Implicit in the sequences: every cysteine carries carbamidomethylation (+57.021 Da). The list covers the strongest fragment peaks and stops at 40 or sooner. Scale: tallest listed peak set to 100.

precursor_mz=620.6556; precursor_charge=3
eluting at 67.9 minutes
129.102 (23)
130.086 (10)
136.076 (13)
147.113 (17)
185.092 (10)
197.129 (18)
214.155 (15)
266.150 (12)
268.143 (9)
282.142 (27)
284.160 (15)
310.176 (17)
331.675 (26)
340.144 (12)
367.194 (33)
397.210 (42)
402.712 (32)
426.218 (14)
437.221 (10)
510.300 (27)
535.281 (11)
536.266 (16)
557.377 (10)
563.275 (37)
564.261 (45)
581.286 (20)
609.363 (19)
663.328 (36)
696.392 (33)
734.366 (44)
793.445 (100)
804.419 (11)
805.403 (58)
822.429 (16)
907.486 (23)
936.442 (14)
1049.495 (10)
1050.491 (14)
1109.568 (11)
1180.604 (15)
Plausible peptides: {"QLAMHVAAMNPSVLSYK": 0.99}
PTMs: none
Molecular formula: C82H134N22O23S2
Precursor error: +0.9 ppm
Share of listed intensity explained: 89%
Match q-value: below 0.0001
Protein's organism: Streptococcus mutans
Observed mass: 1858.945 Da
Stretches of unproven order: Q1-H5, V13-L14
Marked peaks:
mz,ion
793.445,y(7)
805.403,b(8)-NH3
564.261,b(5)-NH3
734.366,b(7)-NH3
397.210,y(3)
563.275,b(5)-H2O
663.328,b(6)-NH3
696.392,y(6)
367.194,b(7)-H2O++
402.712,b(8)-H2O++
282.142,b(5)-H2O++
331.675,b(6)-H2O++
907.486,y(8)
129.102,y(1)-H2O
581.286,b(5)
609.363,y(5)
310.176,y(2)
147.113,y(1)
822.429,b(8)
1180.604,y(11)
284.160,int PSV
214.155,a(2)
426.218,b(4)-H2O
936.442,b(9)-NH3
1050.491,b(10)-NH3
136.076,immonium Y
266.150,int PSV-H2O
340.144,int AMH
1109.568,y(10)
804.419,b(8)-H2O
130.086,y(1)-NH3
1049.495,b(10)-H2O
185.092,int PS

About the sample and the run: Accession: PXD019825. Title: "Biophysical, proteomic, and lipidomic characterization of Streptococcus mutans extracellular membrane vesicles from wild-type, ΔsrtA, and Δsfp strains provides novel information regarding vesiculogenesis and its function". Species sampled: Streptococcus mutans serotype C. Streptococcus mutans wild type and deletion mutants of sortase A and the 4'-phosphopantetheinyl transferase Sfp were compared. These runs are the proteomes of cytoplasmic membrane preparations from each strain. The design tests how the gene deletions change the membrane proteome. Experimental condition: material: cytoplasmic membrane; medium: Terleckyj defined medium; genotype: srtA deletion. The protein sample was treated with trypsin for digestion. Tandem mass spectra were obtained on Q Exactive HF.